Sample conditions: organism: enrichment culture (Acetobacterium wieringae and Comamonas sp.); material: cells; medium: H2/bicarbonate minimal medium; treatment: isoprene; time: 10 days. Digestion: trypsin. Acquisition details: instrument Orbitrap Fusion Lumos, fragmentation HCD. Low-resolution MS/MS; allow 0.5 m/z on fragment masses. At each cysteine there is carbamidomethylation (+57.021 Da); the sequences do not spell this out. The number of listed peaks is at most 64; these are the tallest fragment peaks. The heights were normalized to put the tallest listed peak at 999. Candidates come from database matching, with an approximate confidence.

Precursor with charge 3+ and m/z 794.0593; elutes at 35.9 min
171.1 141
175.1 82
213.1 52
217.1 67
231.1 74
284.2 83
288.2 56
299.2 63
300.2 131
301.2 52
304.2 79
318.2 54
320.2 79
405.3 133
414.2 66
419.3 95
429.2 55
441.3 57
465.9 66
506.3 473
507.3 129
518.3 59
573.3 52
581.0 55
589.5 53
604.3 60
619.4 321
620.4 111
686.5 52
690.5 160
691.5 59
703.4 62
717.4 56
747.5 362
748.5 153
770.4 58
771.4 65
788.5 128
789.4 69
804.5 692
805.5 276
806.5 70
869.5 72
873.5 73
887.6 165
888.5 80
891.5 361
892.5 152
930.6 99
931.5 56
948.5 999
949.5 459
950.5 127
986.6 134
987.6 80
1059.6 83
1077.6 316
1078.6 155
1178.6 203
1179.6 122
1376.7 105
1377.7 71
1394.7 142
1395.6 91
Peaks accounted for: 175.1 -> y1 +R, 304.2 -> y2 +E, 405.3 -> y3 +T, 506.3 -> y4 +T, 619.4 -> y5 +I, 690.5 -> y6 +A, 747.5 -> y7 +G, 804.5 -> y8 +G, 891.5 -> y9 +S, 948.5 -> y10 +G, 1077.6 -> y11 +E, 1178.6 -> y12 +T, 1394.7 -> y14 +SE, 171.1 -> b2 +GI, 284.2 -> b3 +L, 788.5 -> b8, 887.6 -> b9 +V, 986.6 -> b10 +V, 873.5 -> y9-H2O, 930.6 -> y10-H2O, 1059.6 -> y11-H2O, 581.0 -> y12-H2O++, 1376.7 -> y14-H2O, 770.4 -> b8-H2O, 771.4 -> b8-NH3, 869.5 -> b9-H2O, 441.3 -> a5, 507.3 -> y4 iso1, 620.4 -> y5 iso1, 691.5 -> y6 iso1, 748.5 -> y7 iso1, 789.4 -> b8 iso1, 805.5 -> y8 iso1, 888.5 -> b9 iso1, 892.5 -> y9 iso1, 949.5 -> y10 iso1, 987.6 -> b10 iso1, 1078.6 -> y11 iso1, 1179.6 -> y12 iso1, 1395.6 -> y14 iso1
First choice: GILGQDGFVVSETEGSGGAITTER
Est. probability: 99%
Modified residues: none
Elemental formula: C100H162N28O39
Calculated monoisotopic mass: 2379.1554 Da
Backbone bonds with an ion: 17 of 23
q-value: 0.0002
Neutral mass: 2379.156 Da
Order taken from the database: G1-I2, G4-F8, S11-E12